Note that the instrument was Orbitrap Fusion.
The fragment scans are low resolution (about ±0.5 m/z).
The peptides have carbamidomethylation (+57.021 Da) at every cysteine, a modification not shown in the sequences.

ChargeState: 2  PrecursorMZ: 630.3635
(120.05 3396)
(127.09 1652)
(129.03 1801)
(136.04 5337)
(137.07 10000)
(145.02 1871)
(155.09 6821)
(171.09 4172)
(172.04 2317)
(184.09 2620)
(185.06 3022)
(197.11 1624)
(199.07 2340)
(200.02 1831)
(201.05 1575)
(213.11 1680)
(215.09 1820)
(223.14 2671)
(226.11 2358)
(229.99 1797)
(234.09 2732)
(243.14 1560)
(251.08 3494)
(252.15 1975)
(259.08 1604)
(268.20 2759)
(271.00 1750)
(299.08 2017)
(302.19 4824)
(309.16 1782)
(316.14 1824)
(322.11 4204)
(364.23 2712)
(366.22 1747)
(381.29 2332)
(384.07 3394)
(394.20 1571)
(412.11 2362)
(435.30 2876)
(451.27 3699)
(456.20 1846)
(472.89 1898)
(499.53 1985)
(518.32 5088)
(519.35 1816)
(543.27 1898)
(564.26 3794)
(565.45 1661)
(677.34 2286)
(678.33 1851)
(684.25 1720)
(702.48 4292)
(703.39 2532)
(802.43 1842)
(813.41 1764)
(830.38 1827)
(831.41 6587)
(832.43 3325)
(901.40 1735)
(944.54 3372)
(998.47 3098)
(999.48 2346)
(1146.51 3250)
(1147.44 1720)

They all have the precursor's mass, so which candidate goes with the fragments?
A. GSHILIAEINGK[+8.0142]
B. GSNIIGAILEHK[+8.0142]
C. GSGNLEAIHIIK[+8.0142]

C fits best. b and y ions that find a matching peak: 2 for A, 3 for B and 10 for C.

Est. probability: 99%
Interpreted peaks: y1 155.09, y2 268.20, y3 381.29, y4 518.32, y6 702.48, y7 831.41, y8 944.54, y8 2+ 472.89, b2 145.02, b4 316.14, y1-H2O 137.07, y3-NH3 364.23, b2-H2O 127.09, b3-H2O 184.09, b4-NH3 299.08, b5-NH3 412.11, y4 isotope 519.35, y6 isotope 703.39, y7 isotope 832.43